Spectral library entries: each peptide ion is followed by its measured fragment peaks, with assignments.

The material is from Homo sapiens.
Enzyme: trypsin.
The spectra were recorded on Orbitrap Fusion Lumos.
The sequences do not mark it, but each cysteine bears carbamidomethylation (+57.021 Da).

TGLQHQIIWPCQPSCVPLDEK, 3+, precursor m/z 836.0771
159.091:35 [imm. W] 161.168:7 173.128:11 175.119:10
178.192:19 180.554:8 183.150:9 187.089:7 [y3-H2O(2+)]
230.095:14 [int(PC-CO)] 242.149:9 [int(LQ)] 248.781:10 258.090:26 [int(PC)]
258.145:9 [y2-H2O] 272.170:11 274.842:8 276.156:12 [y2]
289.099:12 [int(CQ)] 326.170:13 [int(PLD)] 345.123:14 [int(PSC)] 365.217:10
386.151:38 [int(PCQ)] 387.140:9 391.186:17 [y3] 444.190:14 [int(PSCV)]
587.823:9 [b10(2+)] 601.319:100 [y5] 641.148:10 648.308:9 [b6-NH3]
665.337:43 [b6] 724.350:14 750.433:11 778.421:56 [b7]
860.425:11 [y7] 863.504:11 [a8] 891.504:79 [b8] 894.436:13
918.452:9 947.459:14 [y8] 982.496:11 995.475:14
1016.015:11 1033.590:11 1044.503:80 [y9] 1049.579:12
1077.578:51 [b9] 1082.526:25 1152.591:11 1155.533:17 [y10-NH3]
1211.566:10 1212.575:11 1244.580:10 1358.620:12
1429.648:17 [y12]
Estimated confidence: 99%